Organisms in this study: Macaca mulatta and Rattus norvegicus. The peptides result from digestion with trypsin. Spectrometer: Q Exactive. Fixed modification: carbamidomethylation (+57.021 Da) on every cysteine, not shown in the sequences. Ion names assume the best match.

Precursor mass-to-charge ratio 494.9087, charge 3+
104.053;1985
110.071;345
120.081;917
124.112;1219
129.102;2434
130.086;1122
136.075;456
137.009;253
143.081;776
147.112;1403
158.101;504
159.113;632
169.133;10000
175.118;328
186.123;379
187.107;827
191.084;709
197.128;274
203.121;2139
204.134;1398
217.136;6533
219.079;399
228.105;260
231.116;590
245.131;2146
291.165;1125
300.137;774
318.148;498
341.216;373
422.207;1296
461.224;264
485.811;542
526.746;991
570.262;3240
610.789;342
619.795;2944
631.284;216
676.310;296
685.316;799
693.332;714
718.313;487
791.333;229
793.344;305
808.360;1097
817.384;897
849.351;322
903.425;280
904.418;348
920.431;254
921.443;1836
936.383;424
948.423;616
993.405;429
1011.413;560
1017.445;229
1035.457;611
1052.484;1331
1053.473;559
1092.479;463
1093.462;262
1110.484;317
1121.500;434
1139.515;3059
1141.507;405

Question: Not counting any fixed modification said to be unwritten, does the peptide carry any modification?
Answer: None.

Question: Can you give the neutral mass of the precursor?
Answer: Neutral mass: 1481.704 Da; formula: (m/z − 1.00728) × 3.

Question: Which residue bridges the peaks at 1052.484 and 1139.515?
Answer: The gap comes to 87.031. The residue that fits is serine (S), residue mass 87.032.

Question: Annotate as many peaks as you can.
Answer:
m/z 104.053: imm. M
m/z 129.102: y1-H2O
m/z 130.086: y1-NH3
m/z 147.112: y1
m/z 186.123: y2-H2O
m/z 187.107: y2-NH3
m/z 191.084: internal SM-CO
m/z 203.121: internal MV-CO
m/z 204.134: y2
m/z 217.136: a2
m/z 219.079: internal SM
m/z 231.116: internal MV
m/z 245.131: b2
m/z 291.165: y3
m/z 300.137: internal MVS-H2O
m/z 318.148: internal MVS
m/z 422.207: y4
m/z 461.224: y8²⁺
m/z 526.746: y9²⁺
m/z 570.262: y10²⁺
m/z 610.789: y11-H2O²⁺
m/z 619.795: y11²⁺
m/z 631.284: b11-H2O²⁺
m/z 676.310: y6-NH3
m/z 685.316: y12²⁺
m/z 693.332: y6
m/z 791.333: y7-NH3
m/z 808.360: y7
m/z 903.425: y8-H2O
m/z 904.418: y8-NH3
m/z 921.443: y8
m/z 1035.457: y9-NH3
m/z 1052.484: y9
m/z 1121.500: y10-H2O
m/z 1139.515: y10

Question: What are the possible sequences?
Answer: LMVSMLDRDMSGK
Certainty: very strong

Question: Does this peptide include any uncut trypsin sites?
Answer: Missed cleavage count: 1; located after R8.

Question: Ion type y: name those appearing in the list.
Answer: y1, y2, y3, y4, y6, y7, y8, y9, y10, y11 and y12.

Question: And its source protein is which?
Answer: Sorcin (SRI, F7GSM8, Macaca mulatta), residues 77 to 89.